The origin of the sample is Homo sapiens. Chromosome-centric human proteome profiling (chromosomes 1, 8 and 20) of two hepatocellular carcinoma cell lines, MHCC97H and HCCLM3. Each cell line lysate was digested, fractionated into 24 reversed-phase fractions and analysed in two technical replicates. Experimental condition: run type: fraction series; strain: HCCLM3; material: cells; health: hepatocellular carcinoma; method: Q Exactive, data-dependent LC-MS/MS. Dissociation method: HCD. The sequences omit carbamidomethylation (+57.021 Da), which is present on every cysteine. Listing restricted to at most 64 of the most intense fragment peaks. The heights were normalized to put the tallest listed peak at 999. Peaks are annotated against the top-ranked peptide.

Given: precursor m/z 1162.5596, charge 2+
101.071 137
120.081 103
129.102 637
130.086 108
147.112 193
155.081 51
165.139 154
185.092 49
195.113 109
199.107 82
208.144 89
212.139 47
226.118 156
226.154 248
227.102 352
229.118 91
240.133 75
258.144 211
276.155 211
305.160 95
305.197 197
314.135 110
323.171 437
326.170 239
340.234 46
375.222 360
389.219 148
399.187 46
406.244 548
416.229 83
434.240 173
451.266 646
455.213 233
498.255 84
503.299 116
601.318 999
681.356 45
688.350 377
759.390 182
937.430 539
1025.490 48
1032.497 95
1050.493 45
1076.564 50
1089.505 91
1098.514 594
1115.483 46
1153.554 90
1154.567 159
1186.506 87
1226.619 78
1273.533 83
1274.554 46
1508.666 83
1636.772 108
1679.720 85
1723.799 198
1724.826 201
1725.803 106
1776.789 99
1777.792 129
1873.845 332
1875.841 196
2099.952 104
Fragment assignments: 147.112 (y1); 276.155 (y2); 375.222 (y3); 601.318 (y5); 688.350 (y6); 759.390 (y7); 1032.497 (y9); 1776.789 (y15); 1873.845 (y16); 937.430 (y16^2); 1098.514 (y19^2); 226.154 (b2); 451.266 (b4); 1636.772 (b14); 1723.799 (b15); 1089.505 (b19^2); 129.102 (y1-H2O); 130.086 (y1-NH3); 258.144 (y2-H2O); 208.144 (b2-H2O); 305.197 (b3-H2O); 434.240 (b4-NH3); 1153.554 (precursor-H2O^2); 155.081 (internal PG); 185.092 (internal SP); 195.113 (internal PP); 199.107 (internal PE-CO); 226.118 (internal PQ); 227.102 (internal PE); 229.118 (internal EV); 314.135 (internal SPE); 323.171 (internal PPQ); 326.170 (internal PEV); 455.213 (internal PEVE); 101.071 (imm Q); 120.081 (imm F); 1777.792 (y15 isotope)
Peptide call: KPPQPPGPCWFCLASPEVEK, probability 99%
Modified residues: only the fixed ones
Precursor mass error: -3.6 ppm
Intensity explained: 76%
Measured neutral mass: 2323.105 Da
Residues the ladder does not order: P3-Q4, P6-F11, C12-L13, P16-E17